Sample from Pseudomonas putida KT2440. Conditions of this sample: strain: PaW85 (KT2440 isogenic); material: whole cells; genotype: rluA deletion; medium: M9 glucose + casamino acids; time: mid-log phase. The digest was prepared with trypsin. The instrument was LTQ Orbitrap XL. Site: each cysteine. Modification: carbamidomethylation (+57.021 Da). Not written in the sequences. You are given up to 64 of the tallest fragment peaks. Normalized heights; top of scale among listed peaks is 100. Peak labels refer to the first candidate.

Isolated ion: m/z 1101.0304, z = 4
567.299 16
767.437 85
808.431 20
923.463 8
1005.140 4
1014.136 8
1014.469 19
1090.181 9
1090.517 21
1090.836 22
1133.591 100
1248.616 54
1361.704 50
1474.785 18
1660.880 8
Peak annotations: {"808.431": "y7+", "923.463": "y8+", "1133.591": "y10+", "567.299": "y10++", "1248.616": "y11+", "1361.704": "y12+", "1474.785": "y13+", "1660.880": "y14+", "1014.136": "b28+++", "1090.181": "b30+++", "1014.469": "b28+++ M+1", "1090.517": "b30+++ M+1"}
Proposed peptide: AYPNHSIQGEETGLHAGSGEEGKDYLWIIDPLDGTTNFLR
Probability correct: 60%
Other candidates: anything else (prob. 40%)
Observed mass: 4400.092 Da